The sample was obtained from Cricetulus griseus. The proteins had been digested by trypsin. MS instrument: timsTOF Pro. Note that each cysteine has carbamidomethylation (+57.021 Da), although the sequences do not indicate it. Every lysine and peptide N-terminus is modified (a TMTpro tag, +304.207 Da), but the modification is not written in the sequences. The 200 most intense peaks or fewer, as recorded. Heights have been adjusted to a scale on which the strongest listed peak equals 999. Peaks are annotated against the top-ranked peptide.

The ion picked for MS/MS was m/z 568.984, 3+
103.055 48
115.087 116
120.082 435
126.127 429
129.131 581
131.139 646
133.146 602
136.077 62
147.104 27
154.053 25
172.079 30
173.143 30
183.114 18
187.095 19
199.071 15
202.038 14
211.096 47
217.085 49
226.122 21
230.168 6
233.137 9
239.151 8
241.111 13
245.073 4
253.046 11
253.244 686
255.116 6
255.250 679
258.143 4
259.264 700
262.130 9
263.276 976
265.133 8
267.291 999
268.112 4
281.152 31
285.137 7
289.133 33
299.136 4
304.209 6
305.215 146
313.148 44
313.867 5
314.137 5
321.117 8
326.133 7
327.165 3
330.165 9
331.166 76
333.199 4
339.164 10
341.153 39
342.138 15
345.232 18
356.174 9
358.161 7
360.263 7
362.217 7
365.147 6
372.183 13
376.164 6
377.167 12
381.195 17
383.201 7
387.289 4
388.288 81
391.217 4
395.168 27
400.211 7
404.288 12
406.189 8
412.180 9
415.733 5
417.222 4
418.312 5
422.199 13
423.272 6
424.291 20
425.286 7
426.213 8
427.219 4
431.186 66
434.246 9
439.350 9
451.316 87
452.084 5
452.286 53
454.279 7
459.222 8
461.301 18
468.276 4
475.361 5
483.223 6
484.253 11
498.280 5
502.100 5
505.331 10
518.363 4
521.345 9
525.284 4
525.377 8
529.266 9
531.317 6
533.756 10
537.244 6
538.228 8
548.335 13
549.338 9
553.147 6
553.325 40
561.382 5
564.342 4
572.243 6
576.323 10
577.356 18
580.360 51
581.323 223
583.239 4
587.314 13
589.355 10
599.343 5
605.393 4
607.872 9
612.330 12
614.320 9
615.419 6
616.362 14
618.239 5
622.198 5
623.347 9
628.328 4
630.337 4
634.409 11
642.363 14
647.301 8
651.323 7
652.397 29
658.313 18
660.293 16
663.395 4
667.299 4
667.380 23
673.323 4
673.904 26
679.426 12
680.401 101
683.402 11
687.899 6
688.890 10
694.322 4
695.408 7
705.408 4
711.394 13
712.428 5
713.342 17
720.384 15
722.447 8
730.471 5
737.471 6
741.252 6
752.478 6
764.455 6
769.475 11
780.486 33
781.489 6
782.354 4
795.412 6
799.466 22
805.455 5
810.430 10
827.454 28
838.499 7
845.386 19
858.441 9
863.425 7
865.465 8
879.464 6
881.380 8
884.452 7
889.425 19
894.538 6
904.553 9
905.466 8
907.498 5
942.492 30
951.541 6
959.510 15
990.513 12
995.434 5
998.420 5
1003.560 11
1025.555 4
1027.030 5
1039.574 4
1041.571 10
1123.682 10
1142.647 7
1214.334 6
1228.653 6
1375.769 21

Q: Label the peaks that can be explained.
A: imm(F) 120.082 | tag reporter 126.127 | tag reporter 129.131 | tag reporter 131.139 | tag reporter 133.146 | y2-NH3 217.085 | tag ion 305.215 | y3-H2O 313.148 | y3-NH3 314.137 | y3 331.166 | a1 424.291 | b1 452.286 | a2 553.325 | b2 581.323 | a3 652.397 | b3 680.401 | b6++ 687.899 | a4 799.466 | b4 827.454 | b5 942.492 | y6 1025.555

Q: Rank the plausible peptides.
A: FEVFDKPQS [0.95]

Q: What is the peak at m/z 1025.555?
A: m/z 1025.555 corresponds to y6, i.e. the last 6 residues (FDKPQS), charge 1+.

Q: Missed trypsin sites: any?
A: No missed cleavages.